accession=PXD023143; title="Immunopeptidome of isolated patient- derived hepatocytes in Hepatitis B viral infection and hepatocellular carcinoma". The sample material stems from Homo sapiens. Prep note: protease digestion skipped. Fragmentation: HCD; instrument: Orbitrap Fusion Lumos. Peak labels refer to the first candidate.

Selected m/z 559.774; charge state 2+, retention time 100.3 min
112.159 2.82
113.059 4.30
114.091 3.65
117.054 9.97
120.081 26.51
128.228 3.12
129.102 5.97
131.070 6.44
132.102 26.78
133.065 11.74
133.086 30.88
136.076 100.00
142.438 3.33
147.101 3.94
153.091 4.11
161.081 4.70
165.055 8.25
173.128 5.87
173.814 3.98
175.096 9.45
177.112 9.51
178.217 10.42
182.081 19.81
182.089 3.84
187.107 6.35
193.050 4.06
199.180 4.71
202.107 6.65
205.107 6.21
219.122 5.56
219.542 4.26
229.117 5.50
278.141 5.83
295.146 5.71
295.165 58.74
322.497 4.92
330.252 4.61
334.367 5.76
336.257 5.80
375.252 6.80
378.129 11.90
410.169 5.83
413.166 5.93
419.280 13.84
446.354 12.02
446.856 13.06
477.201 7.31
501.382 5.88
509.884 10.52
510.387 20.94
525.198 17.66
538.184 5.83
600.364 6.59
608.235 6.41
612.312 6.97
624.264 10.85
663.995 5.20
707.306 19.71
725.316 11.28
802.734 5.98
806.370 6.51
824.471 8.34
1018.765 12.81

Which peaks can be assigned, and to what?
132.102 = y1 +L; 295.165 = y2 +Y; 295.146 = b2 +FF; 410.169 = b3 +D; 525.198 = b4 +D; 624.264 = b5 +V; 725.316 = b6 +T; 114.091 = y1-H2O; 707.306 = b6-H2O; 806.370 = b7-H2O; 378.129 = internal FDD; 477.201 = internal FDDV; 120.081 = Imm-F; 136.076 = Imm-Y

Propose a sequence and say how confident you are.
FFDDVTVYL (secure)

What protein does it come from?
Serine/threonine-protein kinase LMTK1 (AATK, Q6ZMQ8), residues 1234 to 1242; the same sequence is also encoded elsewhere (other genes: 1).

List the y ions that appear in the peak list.
y1 and y2.

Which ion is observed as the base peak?
The ion Imm-Y gives the peak at m/z 136.076; it corresponds to the immonium ion of tyrosine.